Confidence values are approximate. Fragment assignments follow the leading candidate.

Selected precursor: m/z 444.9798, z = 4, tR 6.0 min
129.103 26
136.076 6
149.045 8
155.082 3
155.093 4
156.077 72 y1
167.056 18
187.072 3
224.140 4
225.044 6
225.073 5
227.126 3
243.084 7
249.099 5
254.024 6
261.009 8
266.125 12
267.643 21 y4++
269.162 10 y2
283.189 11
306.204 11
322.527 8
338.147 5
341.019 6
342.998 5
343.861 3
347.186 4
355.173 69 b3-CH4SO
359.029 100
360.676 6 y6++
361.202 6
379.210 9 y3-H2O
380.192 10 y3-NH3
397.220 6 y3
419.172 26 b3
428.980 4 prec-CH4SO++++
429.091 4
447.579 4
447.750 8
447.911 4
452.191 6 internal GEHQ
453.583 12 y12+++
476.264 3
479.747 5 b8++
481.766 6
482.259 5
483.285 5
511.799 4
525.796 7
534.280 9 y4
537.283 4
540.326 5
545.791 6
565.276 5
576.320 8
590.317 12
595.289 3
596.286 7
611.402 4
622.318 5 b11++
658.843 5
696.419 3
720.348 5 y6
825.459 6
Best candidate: RM[Oxidation]DKRTPGVGEHQLH
Assignment confidence: 0.99
PTMs: oxidation on M2
Molecular formula: C73H121N27O23S
Backbone bonds with an ion: 7 of 14
Observed mass: 1775.890 Da
Order not fixed by the main ion series: R1-D3, K4-G8, G10-E11

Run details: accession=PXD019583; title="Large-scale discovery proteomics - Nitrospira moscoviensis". Sample source (organism): Nitrospira moscoviensis. Sample conditions: strain: M-1; genome: NZ_CP011801.1; material: cells; medium: NOB mineral salts medium with nitrite; setting: membrane bioreactor, steady state; extract: membrane protein fraction (DDM solubilised). Digest: chymotrypsin. Tandem mass spectra were obtained on Q Exactive.